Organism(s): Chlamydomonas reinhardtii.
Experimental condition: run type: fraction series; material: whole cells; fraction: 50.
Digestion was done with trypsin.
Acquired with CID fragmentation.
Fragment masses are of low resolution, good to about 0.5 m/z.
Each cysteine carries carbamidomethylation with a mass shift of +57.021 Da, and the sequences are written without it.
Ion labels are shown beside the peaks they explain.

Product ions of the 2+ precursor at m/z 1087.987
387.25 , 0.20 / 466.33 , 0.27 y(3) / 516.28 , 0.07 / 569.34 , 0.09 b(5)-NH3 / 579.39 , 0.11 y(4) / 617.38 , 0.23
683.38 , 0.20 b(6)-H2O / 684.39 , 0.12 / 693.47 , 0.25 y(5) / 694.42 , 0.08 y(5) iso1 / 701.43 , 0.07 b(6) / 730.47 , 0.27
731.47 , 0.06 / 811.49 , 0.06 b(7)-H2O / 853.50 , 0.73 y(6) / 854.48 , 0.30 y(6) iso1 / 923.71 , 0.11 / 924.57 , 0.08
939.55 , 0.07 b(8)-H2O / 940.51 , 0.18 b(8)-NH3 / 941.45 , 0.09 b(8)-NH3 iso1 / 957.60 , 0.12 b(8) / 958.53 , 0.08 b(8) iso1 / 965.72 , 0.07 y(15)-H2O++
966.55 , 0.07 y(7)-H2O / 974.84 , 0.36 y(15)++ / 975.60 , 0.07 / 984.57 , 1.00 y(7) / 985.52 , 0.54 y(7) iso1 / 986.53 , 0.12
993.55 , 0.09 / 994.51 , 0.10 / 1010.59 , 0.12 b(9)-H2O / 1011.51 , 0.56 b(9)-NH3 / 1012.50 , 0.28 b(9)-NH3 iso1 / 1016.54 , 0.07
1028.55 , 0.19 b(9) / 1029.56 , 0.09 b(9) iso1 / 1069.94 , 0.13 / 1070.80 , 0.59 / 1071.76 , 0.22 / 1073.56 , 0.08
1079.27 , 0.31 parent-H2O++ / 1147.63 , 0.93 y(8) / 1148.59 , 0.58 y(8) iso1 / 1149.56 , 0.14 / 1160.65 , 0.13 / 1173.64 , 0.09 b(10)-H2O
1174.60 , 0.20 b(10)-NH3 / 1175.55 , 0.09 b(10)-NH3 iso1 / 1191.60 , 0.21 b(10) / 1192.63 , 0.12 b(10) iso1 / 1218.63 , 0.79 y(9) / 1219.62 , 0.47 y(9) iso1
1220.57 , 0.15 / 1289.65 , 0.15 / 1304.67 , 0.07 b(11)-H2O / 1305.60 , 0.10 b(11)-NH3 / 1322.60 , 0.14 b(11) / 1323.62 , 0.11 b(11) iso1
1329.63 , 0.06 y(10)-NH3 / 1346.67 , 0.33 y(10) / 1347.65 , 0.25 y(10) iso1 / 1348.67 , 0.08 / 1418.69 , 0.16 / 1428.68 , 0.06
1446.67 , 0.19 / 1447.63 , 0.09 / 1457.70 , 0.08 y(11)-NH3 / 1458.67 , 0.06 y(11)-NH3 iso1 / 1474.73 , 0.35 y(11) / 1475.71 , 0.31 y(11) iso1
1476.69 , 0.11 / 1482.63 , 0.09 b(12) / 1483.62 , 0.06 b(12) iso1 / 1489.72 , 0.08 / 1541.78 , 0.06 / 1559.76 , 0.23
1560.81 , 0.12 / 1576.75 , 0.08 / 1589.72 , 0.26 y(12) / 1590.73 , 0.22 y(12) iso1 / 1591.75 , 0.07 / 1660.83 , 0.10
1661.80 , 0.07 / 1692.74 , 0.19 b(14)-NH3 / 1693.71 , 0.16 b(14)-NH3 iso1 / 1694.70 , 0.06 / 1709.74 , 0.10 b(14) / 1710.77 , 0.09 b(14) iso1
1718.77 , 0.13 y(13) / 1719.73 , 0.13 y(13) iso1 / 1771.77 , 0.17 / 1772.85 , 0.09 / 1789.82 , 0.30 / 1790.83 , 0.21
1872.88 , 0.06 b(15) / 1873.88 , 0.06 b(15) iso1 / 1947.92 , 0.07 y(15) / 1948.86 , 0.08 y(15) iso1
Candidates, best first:
  QVTQEDQQAYMCNLYQR 0.99
Chemical formula: C90H139N27O32S2 | Monoisotopic mass: 2173.9521 Da | Bond coverage: 13 of 16 | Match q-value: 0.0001 | Taxon: Chlamydomonas reinhardtii | Measured neutral mass: 2173.959 Da | Order taken from the database: Q1-V2, T3-Q4, Q16-R17